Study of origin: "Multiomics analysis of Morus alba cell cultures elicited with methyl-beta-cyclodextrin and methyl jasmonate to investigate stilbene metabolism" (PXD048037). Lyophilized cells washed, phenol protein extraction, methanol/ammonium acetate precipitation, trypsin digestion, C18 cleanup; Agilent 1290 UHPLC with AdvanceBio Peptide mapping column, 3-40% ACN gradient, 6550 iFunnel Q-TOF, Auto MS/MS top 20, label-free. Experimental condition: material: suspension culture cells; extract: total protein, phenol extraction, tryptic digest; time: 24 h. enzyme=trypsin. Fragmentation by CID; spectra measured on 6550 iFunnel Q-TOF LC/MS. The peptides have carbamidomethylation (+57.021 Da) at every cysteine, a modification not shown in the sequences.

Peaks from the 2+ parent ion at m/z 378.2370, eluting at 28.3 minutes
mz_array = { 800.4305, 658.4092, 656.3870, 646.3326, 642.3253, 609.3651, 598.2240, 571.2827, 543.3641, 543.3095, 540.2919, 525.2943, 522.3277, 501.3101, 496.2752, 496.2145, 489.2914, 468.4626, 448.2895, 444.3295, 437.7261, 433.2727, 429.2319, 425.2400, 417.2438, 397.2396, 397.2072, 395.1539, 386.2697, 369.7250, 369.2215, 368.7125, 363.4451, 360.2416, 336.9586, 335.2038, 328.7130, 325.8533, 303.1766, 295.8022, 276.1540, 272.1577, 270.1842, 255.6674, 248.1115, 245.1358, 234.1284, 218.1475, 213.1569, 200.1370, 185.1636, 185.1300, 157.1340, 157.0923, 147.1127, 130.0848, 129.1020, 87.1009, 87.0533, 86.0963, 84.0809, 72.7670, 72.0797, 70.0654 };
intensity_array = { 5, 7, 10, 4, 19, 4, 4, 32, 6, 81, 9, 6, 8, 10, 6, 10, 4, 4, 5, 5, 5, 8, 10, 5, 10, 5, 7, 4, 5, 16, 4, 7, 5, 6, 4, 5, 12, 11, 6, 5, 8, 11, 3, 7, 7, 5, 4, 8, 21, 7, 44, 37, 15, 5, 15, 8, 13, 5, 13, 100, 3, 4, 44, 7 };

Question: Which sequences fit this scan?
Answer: VIGPLEK
Estimated confidence: 85%

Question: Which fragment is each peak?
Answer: imm(P) at 70.07, imm(V) at 72.08, imm(K-NH3) at 84.08, imm(L/I) at 86.10, imm(L/I) isotope at 87.10, y1-H2O at 129.10, y1-NH3 at 130.08, y1 at 147.11, a2 at 185.16, b2 at 213.16, b3 at 270.18, y5(2+) at 272.16, y2 at 276.15, prec-NH3(2+) at 369.73, int. GPLE at 397.21, y5-H2O at 525.29, y5 at 543.31, b6 at 609.37, y6 at 656.39